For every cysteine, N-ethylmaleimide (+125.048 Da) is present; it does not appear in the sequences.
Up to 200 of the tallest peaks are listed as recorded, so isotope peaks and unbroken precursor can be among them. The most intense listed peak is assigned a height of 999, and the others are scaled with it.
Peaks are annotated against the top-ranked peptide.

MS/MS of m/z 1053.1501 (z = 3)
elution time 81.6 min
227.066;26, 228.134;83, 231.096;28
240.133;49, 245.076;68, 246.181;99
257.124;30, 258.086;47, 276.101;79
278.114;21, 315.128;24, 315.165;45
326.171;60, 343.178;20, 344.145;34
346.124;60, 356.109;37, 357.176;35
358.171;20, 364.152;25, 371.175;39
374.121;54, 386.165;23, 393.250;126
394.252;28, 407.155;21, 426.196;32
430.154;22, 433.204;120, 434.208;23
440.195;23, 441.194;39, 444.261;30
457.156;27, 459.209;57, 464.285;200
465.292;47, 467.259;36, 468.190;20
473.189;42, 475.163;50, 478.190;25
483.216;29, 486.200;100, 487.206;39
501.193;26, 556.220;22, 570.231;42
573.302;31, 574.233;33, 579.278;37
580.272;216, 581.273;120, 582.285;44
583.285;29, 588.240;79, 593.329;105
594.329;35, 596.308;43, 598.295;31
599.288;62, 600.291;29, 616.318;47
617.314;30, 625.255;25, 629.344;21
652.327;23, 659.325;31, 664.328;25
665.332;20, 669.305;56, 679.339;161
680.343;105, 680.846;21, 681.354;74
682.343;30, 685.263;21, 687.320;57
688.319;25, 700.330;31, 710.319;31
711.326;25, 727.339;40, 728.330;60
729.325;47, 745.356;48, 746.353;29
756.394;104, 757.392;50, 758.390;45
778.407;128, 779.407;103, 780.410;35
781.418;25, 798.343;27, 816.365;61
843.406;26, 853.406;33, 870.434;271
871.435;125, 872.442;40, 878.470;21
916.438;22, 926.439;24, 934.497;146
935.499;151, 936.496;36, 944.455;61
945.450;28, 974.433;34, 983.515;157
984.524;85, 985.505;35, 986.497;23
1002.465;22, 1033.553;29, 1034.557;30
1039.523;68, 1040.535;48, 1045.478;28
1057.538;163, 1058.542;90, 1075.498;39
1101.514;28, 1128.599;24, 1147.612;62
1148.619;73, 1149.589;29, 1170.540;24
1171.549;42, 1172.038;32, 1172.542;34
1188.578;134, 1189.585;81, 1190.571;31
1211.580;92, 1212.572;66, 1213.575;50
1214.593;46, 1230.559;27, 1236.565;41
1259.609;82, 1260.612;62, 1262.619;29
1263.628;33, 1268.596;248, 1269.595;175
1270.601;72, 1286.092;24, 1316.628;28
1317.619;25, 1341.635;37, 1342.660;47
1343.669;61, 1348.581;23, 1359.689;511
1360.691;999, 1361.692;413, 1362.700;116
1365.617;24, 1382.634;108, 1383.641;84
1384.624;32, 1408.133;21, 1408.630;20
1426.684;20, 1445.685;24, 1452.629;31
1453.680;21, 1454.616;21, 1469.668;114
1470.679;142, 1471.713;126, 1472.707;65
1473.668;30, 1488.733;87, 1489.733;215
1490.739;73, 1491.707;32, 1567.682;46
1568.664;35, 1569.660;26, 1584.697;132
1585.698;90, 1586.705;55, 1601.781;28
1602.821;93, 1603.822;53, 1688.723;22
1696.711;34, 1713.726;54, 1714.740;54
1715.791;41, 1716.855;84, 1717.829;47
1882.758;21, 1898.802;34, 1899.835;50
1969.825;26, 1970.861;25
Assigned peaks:
246.181	y2 +VK
393.250	y3 +F
464.285	y4 +A
593.329	y5 +E
756.394	y6 +Y
870.434	y7 +N
983.515	y8 +I
1211.580	y9 +C
1268.596	y10 +G
1382.634	y11 +N
1469.668	y12 +S
1584.697	y13 +D
1713.726	y14 +E
1898.802	y16 +GQ
1969.825	y17 +A
1171.549	y20++ +KLM
459.209	b4
588.240	b5 +E
687.320	b6 +V
816.365	b7 +E
944.455	b8 +K
1057.538	b9 +L
1188.578	b10 +M
1259.609	b11 +A
1316.628	b12 +G
853.406	y7-NH3
1365.617	y11-NH3
1452.629	y12-NH3
1567.682	y13-NH3
1696.711	y14-NH3
326.171	b3-H2O
441.194	b4-H2O
570.231	b5-H2O
669.305	b6-H2O
798.343	b7-H2O
926.439	b8-H2O
1039.523	b9-H2O
1426.684	b13-H2O
659.325	a6
257.124	int. AGQ
315.128	int. GQE
344.145	int. DEV
346.124	int. TED
356.109	int. EDE-H2O
364.152	int. YEA
374.121	int. EDE
386.165	int. AGQE
407.155	int. NYE
430.154	int. GQED
444.261	int. KLMA
473.189	int. EDEV
475.163	int. TEDE
478.190	int. NYEA
394.252	y3 isotope
465.292	y4 isotope
594.329	y5 isotope
688.319	b6 isotope
757.392	y6 isotope
758.390	y6 2nd isotope
871.435	y7 isotope
872.442	y7 2nd isotope
945.450	b8 isotope
984.524	y8 isotope
1040.535	b9-H2O isotope
1058.542	b9 isotope
1189.585	b10 isotope
1260.612	b11 isotope
1269.595	y10 isotope
1270.601	y10 2nd isotope
1383.641	y11 isotope
1470.679	y12 isotope
1585.698	y13 isotope
1586.705	y13 2nd isotope
1714.740	y14 isotope
Peptide call: LTEDEVEKLMAGQEDSNGCINYEAFVK
Confidence: confident
Modified residues: only the fixed ones
Precursor error: +0.5 ppm
Bonds covered: 22 of 26
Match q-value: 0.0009
Protein: Myosin light chain 3 (Myl3, P16409)
Residues: 169-195
Neutral mass: 3156.428 Da
Residues the ladder does not order: L1-D4, V26-K27
Likely interfering peptide: GMSLNLEPDNVGVVVFGNDK [z=2] - b3 276.101, y4 433.204, y5 580.272, y6 679.339, b7 745.356, y7 778.407, y9 934.497, y11 1147.612, b11 1170.540, y13 1359.689, y14 1488.733

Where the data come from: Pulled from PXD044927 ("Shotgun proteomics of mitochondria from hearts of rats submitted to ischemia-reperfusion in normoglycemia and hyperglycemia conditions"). organism=Rattus norvegicus. Digestion protease: trypsin. The instrument used was Q Exactive HF.